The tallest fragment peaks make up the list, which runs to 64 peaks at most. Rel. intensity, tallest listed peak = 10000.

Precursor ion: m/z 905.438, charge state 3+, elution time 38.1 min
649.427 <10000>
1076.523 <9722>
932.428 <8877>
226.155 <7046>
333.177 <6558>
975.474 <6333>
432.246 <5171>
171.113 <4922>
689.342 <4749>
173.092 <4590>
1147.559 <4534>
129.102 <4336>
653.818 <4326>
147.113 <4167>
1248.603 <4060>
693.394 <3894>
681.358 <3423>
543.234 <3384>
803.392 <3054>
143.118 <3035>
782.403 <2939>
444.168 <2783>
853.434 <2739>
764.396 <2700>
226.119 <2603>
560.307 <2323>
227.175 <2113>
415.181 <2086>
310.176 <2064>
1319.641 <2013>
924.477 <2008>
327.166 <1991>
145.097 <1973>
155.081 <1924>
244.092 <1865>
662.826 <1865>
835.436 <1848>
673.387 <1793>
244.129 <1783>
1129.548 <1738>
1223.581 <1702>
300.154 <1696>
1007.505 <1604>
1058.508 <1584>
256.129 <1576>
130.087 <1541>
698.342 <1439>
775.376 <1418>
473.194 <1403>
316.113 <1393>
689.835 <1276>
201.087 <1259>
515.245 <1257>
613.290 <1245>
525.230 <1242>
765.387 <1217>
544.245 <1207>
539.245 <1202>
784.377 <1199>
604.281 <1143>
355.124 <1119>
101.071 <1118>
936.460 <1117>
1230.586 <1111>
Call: VAEDGAPKPATN(deam)ATAATATATNEQVGEK (confidence 90%)
Molecular formula: C112H184N32O46; Calculated mass: 2713.3042 Da; Explained intensity: 66%; Backbone bonds with an ion: 17 of 27; Species: Drosophila melanogaster; Neutral mass: 2713.292 Da; Order not fixed by the main ion series: V1-A2, G5-A6, P7-A13, A20-T21, G26-E27
Assigned peaks:
1076.52: y10
226.16: internal PK
333.18: y3
975.47: y9
432.25: y4
171.11: b2
689.34: y6
173.09: internal AT
1147.56: y11
129.10: y1-H2O
653.82: b14-H2O^2+
147.11: y1
1248.60: y12
543.23: b6
803.39: y7
143.12: a2
226.12: internal GAP
560.31: y5
415.18: b4
1319.64: y13
145.10: internal AT-CO
155.08: internal AT-H2O
244.09: internal NE
662.83: b14^2+
244.13: internal ATA
1129.55: y11-H2O
1223.58: b13
300.15: b3
1058.51: y10-H2O
130.09: y1-NH3
698.34: b15^2+
775.38: b17-H2O^2+
316.11: internal AED
689.84: b15-NH3^2+
201.09: internal AE
515.25: a6
525.23: b6-H2O
784.38: b17^2+
101.07: imm Q
1230.59: y12-H2O

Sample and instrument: Sample from Drosophila melanogaster. Protease used: trypsin. Instrument: Q Exactive; fragmentation: HCD.